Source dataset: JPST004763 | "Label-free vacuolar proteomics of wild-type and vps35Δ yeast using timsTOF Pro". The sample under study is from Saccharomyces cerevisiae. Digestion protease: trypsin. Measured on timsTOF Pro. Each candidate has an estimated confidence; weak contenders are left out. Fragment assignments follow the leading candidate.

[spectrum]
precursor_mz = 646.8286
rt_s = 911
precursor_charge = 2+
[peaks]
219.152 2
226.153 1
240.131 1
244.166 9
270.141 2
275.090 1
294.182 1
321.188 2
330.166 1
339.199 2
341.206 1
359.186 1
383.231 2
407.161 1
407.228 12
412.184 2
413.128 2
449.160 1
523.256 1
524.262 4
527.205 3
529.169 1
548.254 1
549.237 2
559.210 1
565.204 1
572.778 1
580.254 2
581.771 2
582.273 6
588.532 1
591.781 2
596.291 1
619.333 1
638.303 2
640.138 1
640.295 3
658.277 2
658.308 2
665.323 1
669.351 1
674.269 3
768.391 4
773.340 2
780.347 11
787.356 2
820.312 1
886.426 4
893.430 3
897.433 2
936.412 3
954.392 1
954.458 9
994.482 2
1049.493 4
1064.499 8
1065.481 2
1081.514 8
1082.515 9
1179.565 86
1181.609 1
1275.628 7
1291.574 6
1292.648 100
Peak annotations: 244.17 -> y2+; 407.23 -> y3+; 768.39 -> y6+; 897.43 -> y7+; 954.46 -> y8+; 1082.52 -> y9+; 1179.57 -> y10+; 339.20 -> b3+; 640.30 -> b6+; 787.36 -> b7+; 886.43 -> b8+; 1049.49 -> b9+; 226.15 -> y2-H2O+; 1064.50 -> y9-H2O+; 1065.48 -> y9-NH3+; 581.77 -> y10-NH3++; 321.19 -> b3-H2O+; 1292.65 -> precursor+; 412.18 -> PQGE internal; 527.21 -> PQGED internal
Proposed sequence: LPQGEDFVYPK, 0.99
Modified residues: none
Elemental formula: C61H89N13O18
Monoisotopic mass: 1291.6449 Da
Intensity explained: 72%
Bond coverage: 9 of 10
Taxon: Saccharomyces cerevisiae
Observed mass: 1291.643 Da